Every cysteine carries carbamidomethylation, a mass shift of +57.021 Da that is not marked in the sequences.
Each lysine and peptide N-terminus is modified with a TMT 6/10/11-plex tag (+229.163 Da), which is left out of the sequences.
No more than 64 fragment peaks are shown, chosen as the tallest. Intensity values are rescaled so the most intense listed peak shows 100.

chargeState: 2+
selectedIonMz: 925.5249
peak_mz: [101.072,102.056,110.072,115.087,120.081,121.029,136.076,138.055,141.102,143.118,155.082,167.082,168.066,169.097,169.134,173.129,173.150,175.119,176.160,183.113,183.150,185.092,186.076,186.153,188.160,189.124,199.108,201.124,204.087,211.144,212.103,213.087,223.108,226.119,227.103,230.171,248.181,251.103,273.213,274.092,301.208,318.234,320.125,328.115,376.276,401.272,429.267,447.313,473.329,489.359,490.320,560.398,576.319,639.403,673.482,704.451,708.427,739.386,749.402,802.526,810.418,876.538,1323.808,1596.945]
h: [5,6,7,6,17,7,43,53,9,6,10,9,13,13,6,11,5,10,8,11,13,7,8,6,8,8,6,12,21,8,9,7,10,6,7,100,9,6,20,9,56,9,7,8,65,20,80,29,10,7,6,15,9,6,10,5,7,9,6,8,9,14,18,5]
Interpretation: AQPLS[+79.9663]LEELLAK [near certain]
Modified residues: phosphorylation on S5
Mass error: -0.8 ppm
Share of listed intensity explained: 48%
Residues the ladder does not order: P3-L4, S5-E7
Peak assignments: 376.276: y1 | 447.313: y2 | 560.398: y3 | 673.482: y4 | 802.526: y5 | 301.208: b1 | 429.267: b2 | 639.403: b4 | 1323.808: y10-H3PO4 | 708.427: b5-H3PO4 | 273.213: a1 | 401.272: a2 | 876.538: precursor-H3PO4++ | 101.072: immonium Q | 102.056: immonium E | 230.171: whole tag

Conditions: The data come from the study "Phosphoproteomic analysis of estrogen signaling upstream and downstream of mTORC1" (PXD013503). Sample origin: Homo sapiens. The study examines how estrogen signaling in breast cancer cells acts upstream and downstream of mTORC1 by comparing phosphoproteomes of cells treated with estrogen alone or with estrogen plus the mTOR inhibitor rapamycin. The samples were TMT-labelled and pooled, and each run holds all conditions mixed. The sample: strain: MCF-7; material: cells; mixed conditions: estrogen; estrogen plus rapamycin. Spectra from Q Exactive.